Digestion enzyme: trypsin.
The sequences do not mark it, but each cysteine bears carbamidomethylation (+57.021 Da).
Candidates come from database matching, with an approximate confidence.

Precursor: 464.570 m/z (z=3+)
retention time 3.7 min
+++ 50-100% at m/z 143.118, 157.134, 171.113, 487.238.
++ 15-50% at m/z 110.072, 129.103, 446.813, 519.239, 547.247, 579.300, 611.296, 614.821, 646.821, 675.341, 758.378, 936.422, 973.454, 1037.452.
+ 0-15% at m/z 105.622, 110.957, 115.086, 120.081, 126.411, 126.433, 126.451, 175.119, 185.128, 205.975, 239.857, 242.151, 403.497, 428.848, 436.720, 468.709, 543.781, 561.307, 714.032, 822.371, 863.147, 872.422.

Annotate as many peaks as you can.
175.119 is y1 +R, 547.247 is y4 +ENE, 675.341 is y5 +K, 822.371 is y6 +M[Oxidation], 936.422 is y7 +N, 468.709 is y7++, 1037.452 is y8 +T, 519.239 is y8++, 611.296 is y10++ +AI, 646.821 is y11++ +A, 171.113 is b2 +VA, 242.151 is b3 +A, 758.378 is y6-CH4SO, 872.422 is y7-CH4SO, 487.238 is y8-CH4SO++, 579.300 is y10-CH4SO++, 614.821 is y11-CH4SO++, 143.118 is a2, 157.134 is internal-AI-CO, 185.128 is internal-AI

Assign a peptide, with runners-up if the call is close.
VAAITNM[Oxidation]KENER
P(correct): 99%
Next best: n/a

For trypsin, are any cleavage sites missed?
1: after K8.

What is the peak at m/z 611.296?
m/z 611.296 = y10++; the last 10 residues (AITNMKENER), charge 2+.